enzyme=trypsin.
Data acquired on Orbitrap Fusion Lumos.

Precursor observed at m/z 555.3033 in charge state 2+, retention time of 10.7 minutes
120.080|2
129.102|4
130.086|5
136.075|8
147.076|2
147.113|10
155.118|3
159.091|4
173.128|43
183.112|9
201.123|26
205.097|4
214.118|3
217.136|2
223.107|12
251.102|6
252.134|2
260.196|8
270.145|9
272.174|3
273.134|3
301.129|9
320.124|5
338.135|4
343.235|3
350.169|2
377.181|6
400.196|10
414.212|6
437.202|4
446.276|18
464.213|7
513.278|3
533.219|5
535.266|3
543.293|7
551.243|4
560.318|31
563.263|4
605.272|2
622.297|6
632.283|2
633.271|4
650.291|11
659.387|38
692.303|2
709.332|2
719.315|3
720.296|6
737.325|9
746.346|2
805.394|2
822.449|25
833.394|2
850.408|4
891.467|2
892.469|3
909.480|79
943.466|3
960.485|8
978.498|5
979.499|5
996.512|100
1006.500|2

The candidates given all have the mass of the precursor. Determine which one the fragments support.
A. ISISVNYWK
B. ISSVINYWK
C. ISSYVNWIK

Choose C, ISSYVNWIK. Totals of matched b and y ions: 4 for A, 5 for B and 10 for C.

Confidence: high, 99%
Peak annotations: y1 (147.113); y2 (260.196); y3 (446.276); y4 (560.318); y5 (659.387); y6 (822.449); y7 (909.480); y8 (996.512); b2 (201.123); b7 (850.408); y1-H2O (129.102); y1-NH3 (130.086); y4-NH3 (543.293); y7-H2O (891.467); y8-H2O (978.498); b2-H2O (183.112); b3-H2O (270.145); a2 (173.128); internal-VN (214.118); internal-SY-CO (223.107); internal-SY (251.102); internal-NW-CO (273.134); internal-NW (301.129); internal-SSY-H2O (320.124); internal-SSY (338.135); internal-SYV (350.169); internal-YVN (377.181); internal-VNW (400.196); internal-NWI (414.212); internal-SSYV (437.202); internal-SYVN (464.213); internal-VNWI (513.278); internal-YVNW (563.263); Y immonium (136.075); W immonium (159.091); y8-H2O isotope (979.499)